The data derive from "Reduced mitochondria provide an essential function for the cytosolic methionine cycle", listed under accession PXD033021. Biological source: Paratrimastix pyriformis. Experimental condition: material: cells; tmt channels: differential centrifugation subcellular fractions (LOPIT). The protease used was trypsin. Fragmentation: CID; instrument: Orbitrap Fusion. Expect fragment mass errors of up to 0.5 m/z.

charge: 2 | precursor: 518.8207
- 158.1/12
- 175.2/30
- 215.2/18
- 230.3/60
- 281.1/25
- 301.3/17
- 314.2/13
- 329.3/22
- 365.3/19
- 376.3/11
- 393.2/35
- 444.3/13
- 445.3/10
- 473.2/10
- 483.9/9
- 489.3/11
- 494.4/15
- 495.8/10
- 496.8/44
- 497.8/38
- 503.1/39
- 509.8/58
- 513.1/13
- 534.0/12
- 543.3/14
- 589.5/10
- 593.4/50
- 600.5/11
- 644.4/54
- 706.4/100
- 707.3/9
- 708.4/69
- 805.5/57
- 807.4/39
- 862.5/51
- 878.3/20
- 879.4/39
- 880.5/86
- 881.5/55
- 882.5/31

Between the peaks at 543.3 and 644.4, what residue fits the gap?
The separation is 101.1, consistent with threonine (T) at residue mass 101.0.

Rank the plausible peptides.
[TMT6plex]-YTVIVGR
Estimated probability: 0.99
Competing matches: none found

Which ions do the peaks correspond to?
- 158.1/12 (y1-NH3)
- 175.2/30 (y1)
- 215.2/18 (y2-NH3)
- 230.3/60 (n/a)
- 281.1/25 (n/a)
- 301.3/17 (n/a)
- 314.2/13 (n/a)
- 329.3/22 (n/a)
- 365.3/19 (a1)
- 376.3/11 (n/a)
- 393.2/35 (b1)
- 444.3/13 (y4)
- 445.3/10 (n/a)
- 473.2/10 (n/a)
- 483.9/9 (n/a)
- 489.3/11 (n/a)
- 494.4/15 (n/a)
- 495.8/10 (n/a)
- 496.8/44 (n/a)
- 497.8/38 (n/a)
- 503.1/39 (n/a)
- 509.8/58 (prec-H2O^2)
- 513.1/13 (n/a)
- 534.0/12 (n/a)
- 543.3/14 (y5)
- 589.5/10 (n/a)
- 593.4/50 (b3)
- 600.5/11 (n/a)
- 644.4/54 (y6)
- 706.4/100 (b4)
- 707.3/9 (b4 iso1)
- 708.4/69 (n/a)
- 805.5/57 (b5)
- 807.4/39 (n/a)
- 862.5/51 (b6)
- 878.3/20 (n/a)
- 879.4/39 (n/a)
- 880.5/86 (n/a)
- 881.5/55 (n/a)
- 882.5/31 (n/a)

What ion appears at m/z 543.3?
That peak, m/z 543.3, is y5: the last 5 residues (VIVGR), charge 1+.